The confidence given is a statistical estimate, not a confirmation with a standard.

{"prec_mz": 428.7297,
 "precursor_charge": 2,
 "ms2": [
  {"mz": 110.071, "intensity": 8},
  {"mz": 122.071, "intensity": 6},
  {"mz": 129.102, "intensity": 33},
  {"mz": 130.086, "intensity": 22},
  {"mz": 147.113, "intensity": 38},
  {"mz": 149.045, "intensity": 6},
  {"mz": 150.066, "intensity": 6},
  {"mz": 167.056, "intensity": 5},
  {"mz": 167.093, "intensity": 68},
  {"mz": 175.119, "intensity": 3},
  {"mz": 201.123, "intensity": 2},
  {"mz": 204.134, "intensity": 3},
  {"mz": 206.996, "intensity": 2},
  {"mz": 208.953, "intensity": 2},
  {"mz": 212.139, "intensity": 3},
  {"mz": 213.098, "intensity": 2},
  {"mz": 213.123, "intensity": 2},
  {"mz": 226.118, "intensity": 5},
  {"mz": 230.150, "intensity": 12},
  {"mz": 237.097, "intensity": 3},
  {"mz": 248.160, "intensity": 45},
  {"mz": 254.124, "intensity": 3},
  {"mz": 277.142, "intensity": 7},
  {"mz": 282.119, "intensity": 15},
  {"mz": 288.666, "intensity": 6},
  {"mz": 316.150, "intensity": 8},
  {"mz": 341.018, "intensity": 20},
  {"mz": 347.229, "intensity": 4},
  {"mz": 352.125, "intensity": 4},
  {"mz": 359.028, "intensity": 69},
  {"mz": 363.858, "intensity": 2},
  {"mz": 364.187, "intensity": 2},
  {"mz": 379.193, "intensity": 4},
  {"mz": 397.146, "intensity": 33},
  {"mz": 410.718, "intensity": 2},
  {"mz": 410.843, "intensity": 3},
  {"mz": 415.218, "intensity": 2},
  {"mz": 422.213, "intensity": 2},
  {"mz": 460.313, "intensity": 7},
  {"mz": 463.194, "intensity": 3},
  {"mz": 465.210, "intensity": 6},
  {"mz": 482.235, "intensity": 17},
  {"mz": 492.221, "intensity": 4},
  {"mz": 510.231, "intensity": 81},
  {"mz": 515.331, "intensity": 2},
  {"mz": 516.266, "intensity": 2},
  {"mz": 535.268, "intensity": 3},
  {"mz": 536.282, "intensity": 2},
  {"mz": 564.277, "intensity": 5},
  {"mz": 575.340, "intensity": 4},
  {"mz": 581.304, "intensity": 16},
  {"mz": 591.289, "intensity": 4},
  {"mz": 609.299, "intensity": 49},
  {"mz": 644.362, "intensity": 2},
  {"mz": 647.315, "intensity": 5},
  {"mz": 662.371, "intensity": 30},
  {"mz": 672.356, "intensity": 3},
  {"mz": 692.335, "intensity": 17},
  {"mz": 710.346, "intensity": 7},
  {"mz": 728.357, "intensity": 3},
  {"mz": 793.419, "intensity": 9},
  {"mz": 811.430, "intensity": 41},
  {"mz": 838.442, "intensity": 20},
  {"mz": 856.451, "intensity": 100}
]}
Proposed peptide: H[Carbamidomethyl]SDLVTK
Match confidence: 0.70
Lower-ranked matches: [Carbamidomethyl]-HSDLVTK [0.15]
Positional isomers that this scan does not fully resolve.
Marked peaks for the first candidate: Imm-H (110.071), y1-H2O (129.102), y1-NH3 (130.086), y1 (147.113), a1 (167.093), VT internal (201.123), y2-H2O (230.150), y2 (248.160), a2 (254.124), b2 (282.119), SDL internal (316.150), y3 (347.229), b3 (397.146), SDLV internal (415.218), y4 (460.313), a4 (482.235), b4-H2O (492.221), b4 (510.231), y5 (575.340), a5 (581.304), b5-H2O (591.289), b5 (609.299), y6-H2O (644.362), y6 (662.371), b6-H2O (692.335), b6 (710.346), p (856.451)

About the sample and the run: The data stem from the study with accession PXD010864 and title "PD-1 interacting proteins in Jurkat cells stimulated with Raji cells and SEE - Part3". Biological source: Homo sapiens. Experimental condition: strain: Jurkat T cells with Raji B cells; material: cell lysate; extract: Strep-Tactin affinity purification of PD-1 complexes. Proteolysis was carried out with trypsin. Instrument: Orbitrap Fusion Lumos. Fragment peaks have been charge-reduced to 1+ wherever their charge could be determined.